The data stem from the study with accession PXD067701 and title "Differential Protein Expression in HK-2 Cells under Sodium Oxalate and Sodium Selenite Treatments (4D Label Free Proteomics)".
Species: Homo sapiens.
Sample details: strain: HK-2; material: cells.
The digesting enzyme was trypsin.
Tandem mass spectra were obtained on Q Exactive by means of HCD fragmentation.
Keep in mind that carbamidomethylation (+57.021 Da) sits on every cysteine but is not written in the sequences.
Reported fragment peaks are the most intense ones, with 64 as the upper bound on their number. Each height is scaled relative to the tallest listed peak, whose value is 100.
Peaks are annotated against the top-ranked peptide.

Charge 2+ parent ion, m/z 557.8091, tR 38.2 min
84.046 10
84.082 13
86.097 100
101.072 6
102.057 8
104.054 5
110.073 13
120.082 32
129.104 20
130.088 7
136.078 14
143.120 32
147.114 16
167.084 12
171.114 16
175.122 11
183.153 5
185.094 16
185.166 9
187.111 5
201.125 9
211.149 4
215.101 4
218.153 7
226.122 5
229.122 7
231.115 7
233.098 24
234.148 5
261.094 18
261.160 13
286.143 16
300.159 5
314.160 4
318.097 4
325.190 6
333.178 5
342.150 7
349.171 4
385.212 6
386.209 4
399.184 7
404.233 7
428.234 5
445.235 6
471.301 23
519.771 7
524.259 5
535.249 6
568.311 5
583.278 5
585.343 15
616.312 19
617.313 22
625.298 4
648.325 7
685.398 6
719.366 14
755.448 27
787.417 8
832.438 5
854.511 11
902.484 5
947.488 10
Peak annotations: immonium E-H2O 84.046 | immonium K-NH3 84.082 | immonium L/I 86.097 | a1 102.057 | immonium M 104.054 | y1-H2O 129.104 | y1-NH3 130.088 | y1 147.114 | a2 233.098 | b2 261.094 | y2 261.160 | INP internal 325.190 | b3-H2O 342.150 | y4 471.301 | y5-NH3 568.311 | y5 585.343 | y7 755.448 | y8 854.511
Best match: EMVGINPLNK
Estimated confidence: firm, 99%
PTMs: none
Monoisotopic mass: 1113.5852 Da
Protein: C-type lectin domain family 4 member E (CLEC4E, Q9ULY5)
Organism: Homo sapiens
Precursor neutral mass: 1113.604 Da
Peptide ends: one end was not made by the enzyme
Residues whose order the peaks leave open: E1-M2, G4-I5, P7-L8